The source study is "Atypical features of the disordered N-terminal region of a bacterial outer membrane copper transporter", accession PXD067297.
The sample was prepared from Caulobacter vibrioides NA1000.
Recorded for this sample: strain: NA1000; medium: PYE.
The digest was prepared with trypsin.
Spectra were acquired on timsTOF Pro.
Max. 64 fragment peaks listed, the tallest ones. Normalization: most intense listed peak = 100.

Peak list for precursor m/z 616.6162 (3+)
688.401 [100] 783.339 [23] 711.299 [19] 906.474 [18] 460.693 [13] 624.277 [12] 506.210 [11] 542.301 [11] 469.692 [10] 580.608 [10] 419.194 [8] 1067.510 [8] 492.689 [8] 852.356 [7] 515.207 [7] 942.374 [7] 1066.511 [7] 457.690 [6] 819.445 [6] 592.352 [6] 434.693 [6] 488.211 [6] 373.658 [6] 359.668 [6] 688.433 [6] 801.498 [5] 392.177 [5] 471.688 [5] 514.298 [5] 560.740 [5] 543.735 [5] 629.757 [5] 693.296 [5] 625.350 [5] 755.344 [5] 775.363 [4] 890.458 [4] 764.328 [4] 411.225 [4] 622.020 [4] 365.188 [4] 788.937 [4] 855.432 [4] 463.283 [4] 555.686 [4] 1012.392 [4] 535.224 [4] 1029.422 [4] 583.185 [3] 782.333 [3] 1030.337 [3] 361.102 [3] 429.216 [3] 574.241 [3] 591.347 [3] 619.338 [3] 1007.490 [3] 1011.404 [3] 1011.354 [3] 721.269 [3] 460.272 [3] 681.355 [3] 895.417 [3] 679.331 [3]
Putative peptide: AGVHSGDSAC(cam)SMPPFSLK
P(correct): 90%
Elemental formula: C78H122N22O26S2 | Precursor error: -4.0 ppm | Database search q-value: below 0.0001 | Protein's organism: Caulobacter vibrioides | Neutral mass: 1846.827 Da | Termini: one end was not made by the enzyme | Order not shown by the fragments: A1-H4, S5-D7, P14-K18
Marked peaks: 365.188 b4, 471.688 b10^2, 506.210 b11-H2O^2, 515.207 b11^2, 591.347 y5, 624.277 b7, 688.401 y6, 693.296 b8-H2O, 711.299 b8, 764.328 b9-H2O, 782.333 b9, 819.445 y7, 906.474 y8, 942.374 b10, 1011.404 b11-H2O, 1029.422 b11, 1066.511 y9, 1067.510 y9 M+1